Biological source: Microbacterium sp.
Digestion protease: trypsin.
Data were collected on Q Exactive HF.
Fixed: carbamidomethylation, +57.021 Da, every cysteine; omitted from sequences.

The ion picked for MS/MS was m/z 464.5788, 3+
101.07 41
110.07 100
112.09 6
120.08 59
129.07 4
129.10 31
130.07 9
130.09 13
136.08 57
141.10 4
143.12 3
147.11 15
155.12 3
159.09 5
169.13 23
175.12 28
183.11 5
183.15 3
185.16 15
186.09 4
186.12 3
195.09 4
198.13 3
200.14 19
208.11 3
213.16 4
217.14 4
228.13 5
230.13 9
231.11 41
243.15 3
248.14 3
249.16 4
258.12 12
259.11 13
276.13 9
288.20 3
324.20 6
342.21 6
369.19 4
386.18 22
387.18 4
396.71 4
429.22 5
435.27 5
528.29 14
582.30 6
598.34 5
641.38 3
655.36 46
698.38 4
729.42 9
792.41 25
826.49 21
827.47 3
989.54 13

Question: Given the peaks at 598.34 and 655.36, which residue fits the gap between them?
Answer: The separation is 57.02, consistent with glycine (G) at residue mass 57.02.

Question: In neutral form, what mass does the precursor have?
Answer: M = (m/z − 1.00728) × 3 = 1390.715 Da.

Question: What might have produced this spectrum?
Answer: {"QFQPVHGYFLR": "99%"}

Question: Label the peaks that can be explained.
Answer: y1 175.12; y2 288.20; y3 435.27; y4 598.34; y5 655.36; y6 792.41; y6^2 396.71; b2 276.13; b6^2 369.19; b2-H2O 258.12; b2-NH3 259.11; b3-H2O 386.18; b5-H2O 582.30; a1 101.07; a2 248.14; internal-HG 195.09; Imm-H 110.07; Imm-R-NH3 112.09; Imm-F 120.08; Imm-Y 136.08

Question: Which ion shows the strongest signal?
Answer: At m/z 110.07 the ion is Imm-H, which denotes the immonium ion of histidine.

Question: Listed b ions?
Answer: b2 and b6.

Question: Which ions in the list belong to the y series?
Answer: y1, y2, y3, y4, y5 and y6.